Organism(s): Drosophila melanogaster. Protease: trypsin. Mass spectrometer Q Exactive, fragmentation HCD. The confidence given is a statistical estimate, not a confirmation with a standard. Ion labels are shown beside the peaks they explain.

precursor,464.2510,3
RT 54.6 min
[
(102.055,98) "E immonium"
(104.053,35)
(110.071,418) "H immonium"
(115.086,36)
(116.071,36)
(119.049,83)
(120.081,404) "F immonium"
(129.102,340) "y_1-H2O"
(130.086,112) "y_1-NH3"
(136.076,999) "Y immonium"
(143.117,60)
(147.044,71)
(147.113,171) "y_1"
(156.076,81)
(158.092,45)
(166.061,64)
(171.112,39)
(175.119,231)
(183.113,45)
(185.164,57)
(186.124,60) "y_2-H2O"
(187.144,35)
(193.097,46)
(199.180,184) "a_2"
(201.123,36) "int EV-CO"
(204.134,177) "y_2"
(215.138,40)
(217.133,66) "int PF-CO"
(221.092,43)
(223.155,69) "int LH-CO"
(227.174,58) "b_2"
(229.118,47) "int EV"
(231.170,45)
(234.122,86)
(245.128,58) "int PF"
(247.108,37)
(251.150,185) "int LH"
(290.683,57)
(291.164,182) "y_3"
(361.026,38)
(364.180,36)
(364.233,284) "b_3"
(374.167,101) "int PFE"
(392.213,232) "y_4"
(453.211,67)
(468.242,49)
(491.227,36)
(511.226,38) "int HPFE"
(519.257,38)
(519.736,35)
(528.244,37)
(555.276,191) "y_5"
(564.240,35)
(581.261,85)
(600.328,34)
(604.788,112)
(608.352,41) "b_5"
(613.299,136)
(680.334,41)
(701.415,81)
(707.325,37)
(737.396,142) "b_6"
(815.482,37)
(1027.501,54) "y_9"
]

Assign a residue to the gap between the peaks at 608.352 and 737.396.
Peak-to-peak difference 129.044; matches glutamate (E), residue mass 129.043.

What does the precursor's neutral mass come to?
1389.731 Da, the result of (m/z minus 1.00728) times 3.

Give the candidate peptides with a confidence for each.
#1 ILHPFEVYTSGK (0.99)

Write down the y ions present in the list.
y1, y2, y3, y4, y5 and y9.

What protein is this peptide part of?
Lysine-specific demethylase 5 (Kdm5, Q9VMJ7), residues 307 to 318.